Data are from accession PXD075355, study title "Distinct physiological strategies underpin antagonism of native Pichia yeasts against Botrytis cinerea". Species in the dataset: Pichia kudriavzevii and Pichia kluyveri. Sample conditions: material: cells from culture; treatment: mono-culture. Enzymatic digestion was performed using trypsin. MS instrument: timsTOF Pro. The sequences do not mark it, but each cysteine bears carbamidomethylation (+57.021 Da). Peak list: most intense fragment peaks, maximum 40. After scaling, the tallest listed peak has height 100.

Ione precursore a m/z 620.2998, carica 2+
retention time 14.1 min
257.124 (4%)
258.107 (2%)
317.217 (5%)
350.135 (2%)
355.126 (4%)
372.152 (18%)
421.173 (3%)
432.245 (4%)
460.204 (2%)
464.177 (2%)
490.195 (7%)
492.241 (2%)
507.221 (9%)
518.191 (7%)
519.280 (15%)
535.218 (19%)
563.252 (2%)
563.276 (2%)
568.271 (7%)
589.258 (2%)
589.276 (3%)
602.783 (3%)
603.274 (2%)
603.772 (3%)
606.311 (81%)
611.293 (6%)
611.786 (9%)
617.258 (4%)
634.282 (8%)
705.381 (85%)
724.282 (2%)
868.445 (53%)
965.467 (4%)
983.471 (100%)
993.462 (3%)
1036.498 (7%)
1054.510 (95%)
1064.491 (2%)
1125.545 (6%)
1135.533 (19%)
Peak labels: 317.217 (y3) | 432.245 (y4) | 519.280 (y5) | 606.311 (y6) | 705.381 (y7) | 868.445 (y8) | 983.471 (y9) | 492.241 (y9^2+) | 1054.510 (y10) | 1125.545 (y11) | 563.276 (y11^2+) | 257.124 (b3) | 372.152 (b4) | 535.218 (b5) | 634.282 (b6) | 965.467 (y9-H2O) | 1036.498 (y10-H2O) | 355.126 (b4-NH3) | 518.191 (b5-NH3) | 617.258 (b6-NH3) | 507.221 (a5) | 611.293 (precursor-H2O^2+) | 611.786 (precursor-NH3^2+) | 258.107 (int. AAD) | 350.135 (int. ADY) | 421.173 (int. AADY)
Candidate: NAADYVSSDGLK
Conf.: 99%
Modified residues: none | Elemental formula: C52H82N14O21 | Calculated mass: 1238.5779 Da | Precursor error: +5.8 ppm | Explained intensity: 90% | Cleavages seen: 9 of 11 | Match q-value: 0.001 | Protein: glucan endo-1,3-beta-D-glucosidase (BOH78_2073, A0A099P1S1) | Position in protein: 137-148 | Observed mass: 1238.585 Da